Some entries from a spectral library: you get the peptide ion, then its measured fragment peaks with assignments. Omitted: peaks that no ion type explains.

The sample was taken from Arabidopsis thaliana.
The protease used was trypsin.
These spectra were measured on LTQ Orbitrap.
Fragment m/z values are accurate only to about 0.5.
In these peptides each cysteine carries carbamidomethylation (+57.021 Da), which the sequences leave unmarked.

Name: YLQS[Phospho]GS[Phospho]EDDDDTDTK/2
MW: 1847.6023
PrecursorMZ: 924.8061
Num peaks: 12
579.37 3 y5
694.33 3 y6
698.22 1 b6-H3PO4
809.41 4 y7
876.08 100 precursor-H3PO4++
942.36 1 b8-H3PO4
1053.45 3 y9
1179.53 2 y11-H3PO4
1220.45 2 y10
1346.40 2 y12-H3PO4
1503.47 3 b13-H3PO4
1504.47 1 b13-H3PO4 M+1
ID confidence: probable, 95%

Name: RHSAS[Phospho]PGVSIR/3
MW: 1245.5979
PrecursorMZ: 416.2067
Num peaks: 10
261.11 8 b5-H3PO4++
314.68 10 y6++
338.25 3 b7-H3PO4++
349.43 2 y7-H3PO4++
375.22 6 y3
383.74 100 precursor-H3PO4+++
521.29 5 b5-H3PO4
522.42 1 b5-H3PO4 M+1
628.40 5 y6
629.46 1 y6 M+1
ID confidence: probable, 95%

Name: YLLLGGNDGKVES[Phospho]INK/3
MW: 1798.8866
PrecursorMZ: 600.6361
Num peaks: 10
249.07 7 a2
277.07 11 b2
390.14 5 b3
503.22 7 b4
560.25 2 b5
621.08 10 y11++
649.55 69 y12++
706.14 45 y13++
713.61 10 y14-H3PO4++ or b13++
762.64 100 y14++
ID confidence: secure, 99%

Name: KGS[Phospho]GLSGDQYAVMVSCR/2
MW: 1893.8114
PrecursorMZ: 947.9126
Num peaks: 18
422.34 3 y3
521.46 3 y4
652.37 8 y5
653.29 1 y5 M+1
684.35 3 b8-H3PO4
751.43 5 y6
782.32 5 b8
812.47 1 b9-H3PO4
822.50 3 y7
835.10 2 y16-H3PO4++
899.13 100 precursor-H3PO4++
1113.59 9 y9
1114.58 2 y9 M+1
1145.60 2 b12-H3PO4
1243.55 3 b12
1285.56 4 y11
1372.62 3 y12
1473.62 2 b14
ID confidence: probable, 90%
Other possibilities: KGSGLS[Phospho]GDQYAVMVSCR - outside chance, 5%

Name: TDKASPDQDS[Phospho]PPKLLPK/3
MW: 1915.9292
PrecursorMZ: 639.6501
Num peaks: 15
397.00 12 y7++
431.57 4 y8-H3PO4++
503.22 3 b5
567.96 10 y15+++
582.25 3 b6-H2O
593.13 9 y10-H2O++ or y10-NH3++
607.23 100 precursor-H3PO4+++
702.57 4 y13-H3PO4++
708.09 10 y12++
732.02 2 b14-H3PO4++
751.48 2 y13++
787.20 7 y14++
788.63 6 b15-H3PO4++
792.62 2 y7
850.93 2 y15++
ID confidence: secure, 99%